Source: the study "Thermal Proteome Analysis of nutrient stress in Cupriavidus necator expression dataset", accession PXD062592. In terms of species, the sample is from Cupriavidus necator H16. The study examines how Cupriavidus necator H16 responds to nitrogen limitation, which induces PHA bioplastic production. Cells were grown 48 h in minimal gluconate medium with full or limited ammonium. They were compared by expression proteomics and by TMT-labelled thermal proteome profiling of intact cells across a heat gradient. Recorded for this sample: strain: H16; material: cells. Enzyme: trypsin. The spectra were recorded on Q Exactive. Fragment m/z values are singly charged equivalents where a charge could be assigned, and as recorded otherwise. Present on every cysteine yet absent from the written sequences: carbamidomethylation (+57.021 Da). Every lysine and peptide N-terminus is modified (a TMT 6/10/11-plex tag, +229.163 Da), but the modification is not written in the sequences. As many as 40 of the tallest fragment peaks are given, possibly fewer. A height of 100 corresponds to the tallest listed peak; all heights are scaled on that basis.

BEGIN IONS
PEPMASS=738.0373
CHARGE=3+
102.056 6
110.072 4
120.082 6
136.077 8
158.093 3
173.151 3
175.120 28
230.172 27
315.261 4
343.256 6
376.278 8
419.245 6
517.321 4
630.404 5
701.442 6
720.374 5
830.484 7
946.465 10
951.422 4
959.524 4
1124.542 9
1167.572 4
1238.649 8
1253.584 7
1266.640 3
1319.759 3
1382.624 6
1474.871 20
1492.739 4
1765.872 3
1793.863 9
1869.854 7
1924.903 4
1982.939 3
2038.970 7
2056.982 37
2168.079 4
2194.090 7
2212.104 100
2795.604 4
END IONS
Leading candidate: LSSIAEEEGVPEATEMIR with a sodium ion in place of a proton (+21.982 Da) (unlocalised)
Reliability: fairly high, 90%
Source protein: DNA starvation/stationary phase protection protein (H16_A3108, Q0K738)
Species: Cupriavidus necator
Peak annotations: 102.056 [immonium E], 158.093 [y1-NH3], 175.120 [y1], 230.172 [intact tag], 315.261 [a1], 343.256 [b1], 419.245 [y3], 517.321 [b3], 630.404 [b4], 701.442 [b5], 720.374 [y6], 830.484 [b6], 946.465 [y8], 959.524 [b7], 1167.572 [b9], 1238.649 [a10], 1253.584 [y11], 1266.640 [b10], 1382.624 [y12], 1492.739 [b12], 1765.872 [a15], 1793.863 [b15], 1869.854 [y17], 1924.903 [b16], 2212.104 [prec]